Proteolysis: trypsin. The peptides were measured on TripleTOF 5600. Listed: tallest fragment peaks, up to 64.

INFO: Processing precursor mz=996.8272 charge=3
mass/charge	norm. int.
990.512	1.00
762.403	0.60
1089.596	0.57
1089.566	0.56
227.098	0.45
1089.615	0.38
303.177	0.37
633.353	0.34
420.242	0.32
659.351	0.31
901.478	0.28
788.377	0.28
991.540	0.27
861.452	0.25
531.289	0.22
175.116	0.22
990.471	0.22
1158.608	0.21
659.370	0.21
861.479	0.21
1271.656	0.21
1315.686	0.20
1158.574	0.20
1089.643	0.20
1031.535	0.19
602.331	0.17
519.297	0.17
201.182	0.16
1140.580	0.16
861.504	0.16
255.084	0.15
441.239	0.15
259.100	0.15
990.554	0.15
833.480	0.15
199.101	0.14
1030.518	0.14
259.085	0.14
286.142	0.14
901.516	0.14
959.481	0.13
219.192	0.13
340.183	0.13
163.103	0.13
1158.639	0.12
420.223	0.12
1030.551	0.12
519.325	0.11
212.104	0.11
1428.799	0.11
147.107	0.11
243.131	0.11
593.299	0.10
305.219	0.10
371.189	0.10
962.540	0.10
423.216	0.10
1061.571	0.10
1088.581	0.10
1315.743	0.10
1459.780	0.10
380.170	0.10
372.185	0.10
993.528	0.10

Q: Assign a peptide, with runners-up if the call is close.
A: (+304.21)-DVNEVEVPEITSTLQELEGAVEQR
Assignment confidence: 99%

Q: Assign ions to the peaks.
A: 175.116 [y1], 303.177 [y2], 420.242 [b1], 531.289 [y4], 602.331 [y5], 633.353 [b3], 659.351 [y6], 762.403 [b4], 788.377 [y7], 861.452 [b5], 901.478 [y8], 990.512 [b6], 1030.518 [y9], 1089.566 [b7], 1140.580 [y10-18], 1158.574 [y10], 1271.656 [y11], 1315.686 [b9]

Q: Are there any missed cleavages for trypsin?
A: No missed cleavages.